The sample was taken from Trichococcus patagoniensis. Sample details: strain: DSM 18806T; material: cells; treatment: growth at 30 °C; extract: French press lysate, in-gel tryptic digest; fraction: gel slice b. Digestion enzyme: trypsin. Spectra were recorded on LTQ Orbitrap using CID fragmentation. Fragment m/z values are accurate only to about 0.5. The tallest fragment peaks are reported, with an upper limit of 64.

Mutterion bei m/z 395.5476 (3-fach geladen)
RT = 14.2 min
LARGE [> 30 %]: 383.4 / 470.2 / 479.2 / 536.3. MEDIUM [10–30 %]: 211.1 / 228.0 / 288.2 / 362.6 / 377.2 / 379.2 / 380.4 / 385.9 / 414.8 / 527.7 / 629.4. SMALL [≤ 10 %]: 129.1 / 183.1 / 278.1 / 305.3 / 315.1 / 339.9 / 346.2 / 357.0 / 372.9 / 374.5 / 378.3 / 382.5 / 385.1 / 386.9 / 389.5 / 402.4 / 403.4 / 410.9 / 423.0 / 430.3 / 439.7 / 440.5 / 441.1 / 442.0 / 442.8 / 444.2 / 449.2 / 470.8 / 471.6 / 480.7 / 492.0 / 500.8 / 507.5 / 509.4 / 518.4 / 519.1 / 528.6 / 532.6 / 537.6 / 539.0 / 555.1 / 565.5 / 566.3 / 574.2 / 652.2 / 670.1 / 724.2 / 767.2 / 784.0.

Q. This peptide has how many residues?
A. Residues: 10.

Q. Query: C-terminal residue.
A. The residue is arginine (R).

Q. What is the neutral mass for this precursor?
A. The value is 1183.621 Da, the product of (m/z − 1.00728) and 3.

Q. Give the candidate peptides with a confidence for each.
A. LNEAKPEDLR
Chance of being right: 99%

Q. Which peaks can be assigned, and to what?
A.
288.2: y2 +LR
629.4: y5 +PED
379.2: y6^2 +K
414.8: y7^2 +A
479.2: y8^2 +E
536.3: y9^2 +N
228.0: b2 +LN
449.2: b8^2
470.2: y8-H2O^2
211.1: b2-NH3

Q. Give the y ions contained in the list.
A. y2, y5, y6, y7, y8 and y9.

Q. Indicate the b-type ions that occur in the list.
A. b2 and b8.

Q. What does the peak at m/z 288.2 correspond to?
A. The ion y2 accounts for m/z 288.2: the last 2 residues (LR), charge 1+.

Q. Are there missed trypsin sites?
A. Count: 0.